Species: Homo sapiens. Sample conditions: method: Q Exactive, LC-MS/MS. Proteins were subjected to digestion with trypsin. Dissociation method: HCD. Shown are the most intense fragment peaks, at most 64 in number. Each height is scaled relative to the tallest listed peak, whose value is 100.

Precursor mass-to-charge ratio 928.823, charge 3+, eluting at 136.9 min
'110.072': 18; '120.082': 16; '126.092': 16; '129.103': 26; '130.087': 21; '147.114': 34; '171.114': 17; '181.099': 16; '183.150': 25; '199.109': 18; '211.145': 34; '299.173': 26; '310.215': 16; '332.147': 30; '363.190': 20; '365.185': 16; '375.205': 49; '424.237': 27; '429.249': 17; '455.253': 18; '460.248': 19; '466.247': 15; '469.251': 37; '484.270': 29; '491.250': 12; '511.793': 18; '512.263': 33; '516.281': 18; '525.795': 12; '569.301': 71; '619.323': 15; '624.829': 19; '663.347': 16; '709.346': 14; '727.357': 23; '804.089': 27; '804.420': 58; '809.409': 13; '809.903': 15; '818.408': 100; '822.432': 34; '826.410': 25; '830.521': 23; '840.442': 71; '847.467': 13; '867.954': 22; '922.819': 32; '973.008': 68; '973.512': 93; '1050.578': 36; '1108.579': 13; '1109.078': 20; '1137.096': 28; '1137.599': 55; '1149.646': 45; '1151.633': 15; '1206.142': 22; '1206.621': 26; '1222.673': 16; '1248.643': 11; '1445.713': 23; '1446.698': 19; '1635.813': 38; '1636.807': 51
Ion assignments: 147.114 [y1+]; 363.190 [y3+]; 491.250 [y5+]; 847.467 [y8+]; 424.237 [y8++]; 619.323 [y11++]; 1635.813 [y15+]; 818.408 [y15++]; 973.008 [y18++]; 1108.579 [y21++]; 1137.096 [y22++]; 804.089 [y23+++]; 375.205 [b3+]; 512.263 [b4+]; 727.357 [b7+]; 840.442 [b8+]; 469.251 [b9++]; 1050.578 [b10+]; 525.795 [b10++]; 1149.646 [b11+]; 129.103 [y1-H2O+]; 130.087 [y1-NH3+]; 809.409 [y15-H2O++]; 809.903 [y15-NH3++]; 709.346 [b7-H2O+]; 822.432 [b8-H2O+]; 460.248 [b9-H2O++]; 484.270 [a4+]; 922.819 [precursor-H2O+++]; 171.114 [internal PT-CO]; 181.099 [internal PT-H2O]; 183.150 [internal IP-CO]; 199.109 [internal PT]; 211.145 [internal IP]; 310.215 [internal PIV]; 110.072 [imm. H]; 120.082 [imm. F]; 804.420 [y23+++ 13C]; 973.512 [y18++ 13C]; 1109.078 [y21++ 13C]; 1137.599 [y22++ 13C]; 1636.807 [y15+ 13C]
Candidate: [+42.0106]-FGKHGGTIPIVPTAEFQDRISGASEK - confident
PTMs: acetylation on the N-terminus
Molecular formula: C124H194N34O39
Theoretical neutral mass: 2783.4242 Da
Intensity explained: 74%
Bonds covered: 13 of 25
From protein: Glutamate dehydrogenase 1, mitochondrial (GLUD1, P00367)
Position in protein: 478-503
Species: Homo sapiens
Stretches of unproven order: F1-K3, G6-T7, P12-E15, F16-D18, R19-S21, G22-A23, S24-E25